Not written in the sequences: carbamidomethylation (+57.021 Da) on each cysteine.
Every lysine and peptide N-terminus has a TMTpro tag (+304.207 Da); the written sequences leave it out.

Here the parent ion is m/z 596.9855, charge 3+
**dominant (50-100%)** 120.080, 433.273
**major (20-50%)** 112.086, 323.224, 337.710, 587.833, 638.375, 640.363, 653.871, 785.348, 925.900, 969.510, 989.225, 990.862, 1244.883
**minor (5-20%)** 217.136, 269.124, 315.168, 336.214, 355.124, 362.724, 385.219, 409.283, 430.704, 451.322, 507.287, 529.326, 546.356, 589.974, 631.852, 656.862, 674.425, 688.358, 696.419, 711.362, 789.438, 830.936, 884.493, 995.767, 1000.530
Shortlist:
#1 QLQDELEMLVE(-h2o)R (35%)
#2 none of these (65%)
Peak identities:
- y3, 385.219
- b1, 433.273
- b2, 546.356
- b3, 674.425
- b4, 789.438
- y2-NH3, 269.124
- b2-NH3, 529.326
- imm R-NH3, 112.086

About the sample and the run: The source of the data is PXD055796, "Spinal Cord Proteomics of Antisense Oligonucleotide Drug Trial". The sample was sourced from Homo sapiens. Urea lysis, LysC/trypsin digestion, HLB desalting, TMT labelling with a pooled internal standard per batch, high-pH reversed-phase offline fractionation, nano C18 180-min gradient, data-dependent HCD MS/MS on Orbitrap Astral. Recorded for this sample: run type: fraction series; material: spinal cord tissue; extract: high-pH reversed-phase peptide fraction; fraction: 49. Digestion enzyme: trypsin. Recorded with HCD fragmentation (instrument: Orbitrap Astral).